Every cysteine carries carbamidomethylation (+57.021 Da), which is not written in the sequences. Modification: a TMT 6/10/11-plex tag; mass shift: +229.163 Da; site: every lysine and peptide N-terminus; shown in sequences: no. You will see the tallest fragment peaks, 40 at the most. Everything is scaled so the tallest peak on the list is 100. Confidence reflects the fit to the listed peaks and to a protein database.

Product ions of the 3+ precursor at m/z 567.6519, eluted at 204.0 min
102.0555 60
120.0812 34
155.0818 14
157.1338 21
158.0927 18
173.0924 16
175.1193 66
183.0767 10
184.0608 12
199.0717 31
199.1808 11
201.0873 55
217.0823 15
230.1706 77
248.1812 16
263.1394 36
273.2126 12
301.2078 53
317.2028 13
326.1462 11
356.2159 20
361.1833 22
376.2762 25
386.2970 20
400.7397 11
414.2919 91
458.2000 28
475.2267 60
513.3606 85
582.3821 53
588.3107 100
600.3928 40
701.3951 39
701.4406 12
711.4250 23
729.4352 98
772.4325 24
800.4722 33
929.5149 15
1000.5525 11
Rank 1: AIVSEAEAIINGER [0.99]
Chemical formula: C70[13C]4H126N19[15N]O25 | Monoisotopic mass: 1699.9308 Da | Backbone bonds with an ion: 12 of 13 | Observed mass: 1699.934 Da
Peak identities: 175.1193 y1 +R | 361.1833 y3 +GE | 475.2267 y4 +N | 588.3107 y5 +I | 701.3951 y6 +I | 772.4325 y7 +A | 301.2078 b1 +A | 414.2919 b2 +I | 513.3606 b3 +V | 600.3928 b4 +S | 729.4352 b5 +E | 800.4722 b6 +A | 929.5149 b7 +E | 1000.5525 b8 +A | 158.0927 y1-NH3 | 458.2000 y4-NH3 | 582.3821 b4-H2O | 711.4250 b5-H2O | 273.2126 a1 | 386.2970 a2 | 701.4406 a5 | 173.0924 EA-CO internal | 183.0767 EA-H2O internal | 199.0717 SE-H2O internal | 201.0873 EA internal | 217.0823 SE internal | 102.0555 imm(E) | 230.1706 tag ion

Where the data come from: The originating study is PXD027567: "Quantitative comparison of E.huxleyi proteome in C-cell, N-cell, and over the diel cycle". The sample was sourced from Emiliania huxleyi. Proteins were proteolysed with trypsin. Fragmentation by HCD; spectra measured on Q Exactive HF.